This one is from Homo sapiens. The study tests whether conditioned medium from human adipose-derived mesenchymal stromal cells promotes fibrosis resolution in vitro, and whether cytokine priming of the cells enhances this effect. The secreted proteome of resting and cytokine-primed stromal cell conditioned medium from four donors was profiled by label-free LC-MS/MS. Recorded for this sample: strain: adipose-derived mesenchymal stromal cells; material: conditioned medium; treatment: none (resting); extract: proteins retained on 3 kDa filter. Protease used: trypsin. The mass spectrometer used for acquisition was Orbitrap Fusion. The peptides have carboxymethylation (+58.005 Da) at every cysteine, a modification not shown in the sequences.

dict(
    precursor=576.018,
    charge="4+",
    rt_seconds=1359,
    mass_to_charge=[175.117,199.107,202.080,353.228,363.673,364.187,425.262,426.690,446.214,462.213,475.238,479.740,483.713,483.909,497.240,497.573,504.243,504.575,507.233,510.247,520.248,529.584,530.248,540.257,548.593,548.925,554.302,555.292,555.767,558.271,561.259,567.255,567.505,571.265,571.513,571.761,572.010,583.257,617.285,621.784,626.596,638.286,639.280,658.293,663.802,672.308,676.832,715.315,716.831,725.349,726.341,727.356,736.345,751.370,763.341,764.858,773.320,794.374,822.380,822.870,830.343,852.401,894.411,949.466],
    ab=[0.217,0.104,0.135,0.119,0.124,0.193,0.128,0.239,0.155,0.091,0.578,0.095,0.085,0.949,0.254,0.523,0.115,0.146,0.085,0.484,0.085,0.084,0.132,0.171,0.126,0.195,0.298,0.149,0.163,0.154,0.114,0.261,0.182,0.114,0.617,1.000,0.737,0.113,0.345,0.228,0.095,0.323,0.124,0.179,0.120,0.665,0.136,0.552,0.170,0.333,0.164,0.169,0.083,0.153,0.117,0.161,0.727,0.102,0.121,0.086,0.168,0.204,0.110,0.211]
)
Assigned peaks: 175.117 y1 +R; 425.262 y3 +LH; 554.302 y4 +E; 715.315 y5 +C; 426.690 y6(2+) +H; 483.713 y7(2+) +N; 540.257 y8(2+) +L; 621.784 y9(2+) +Y; 672.308 y10(2+) +T; 736.345 y11(2+) +K; 764.858 y12(2+) +G; 510.247 y12(3+); 822.380 y13(2+) +N[Deamidated]; 548.593 y13(3+); 894.411 y15(2+) +GS; 353.228 b3 +RPV; 571.265 b5 +CG; 658.293 b6 +S; 773.320 b7 +N[Deamidated]; 830.343 b8 +G; 530.248 b10(2+) +KT; 725.349 b13(2+) +YLN; 529.584 b14(3+) +H; 583.257 b15(3+) +C; 663.802 y10-17(2+); 727.356 y11-18(2+); 716.831 b13-17(2+); 571.513 precursor-18(4+); 571.761 precursor-17(4+); 548.925 y13(3+) isotope; 572.010 precursor-17(4+) isotope
Possible identities:
- RPVCGSN[Deamidated]GKTYLNHCELHR 0.99
Modified residues: deamidation on N7 | Molecular formula: C95H149N31O32S2 | Share of listed intensity explained: 56% | Backbone bonds with an ion: 15 of 18 | Taxon: Homo sapiens | Neutral mass: 2300.043 Da